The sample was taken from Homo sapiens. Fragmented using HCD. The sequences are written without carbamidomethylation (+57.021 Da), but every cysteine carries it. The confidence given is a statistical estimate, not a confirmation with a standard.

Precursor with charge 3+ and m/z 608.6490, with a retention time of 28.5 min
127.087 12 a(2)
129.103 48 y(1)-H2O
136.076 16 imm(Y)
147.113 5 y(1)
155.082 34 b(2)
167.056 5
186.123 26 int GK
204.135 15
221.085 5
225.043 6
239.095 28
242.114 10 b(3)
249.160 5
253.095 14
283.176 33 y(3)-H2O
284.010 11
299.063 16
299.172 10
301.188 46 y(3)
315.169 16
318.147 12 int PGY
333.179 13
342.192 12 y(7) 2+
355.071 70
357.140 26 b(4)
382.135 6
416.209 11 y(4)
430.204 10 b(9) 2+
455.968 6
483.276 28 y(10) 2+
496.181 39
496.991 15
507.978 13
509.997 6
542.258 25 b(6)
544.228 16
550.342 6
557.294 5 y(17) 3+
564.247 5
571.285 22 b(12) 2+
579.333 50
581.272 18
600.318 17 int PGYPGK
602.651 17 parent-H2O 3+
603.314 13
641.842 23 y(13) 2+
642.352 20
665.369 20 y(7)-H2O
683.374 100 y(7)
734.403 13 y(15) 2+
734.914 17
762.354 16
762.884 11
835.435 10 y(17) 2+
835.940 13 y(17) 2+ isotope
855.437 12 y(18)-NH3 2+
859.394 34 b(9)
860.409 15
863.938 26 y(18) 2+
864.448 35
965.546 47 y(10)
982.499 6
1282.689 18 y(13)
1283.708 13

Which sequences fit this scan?
PGSDGKPGYPGKPGLDGPK
Estimated confidence: high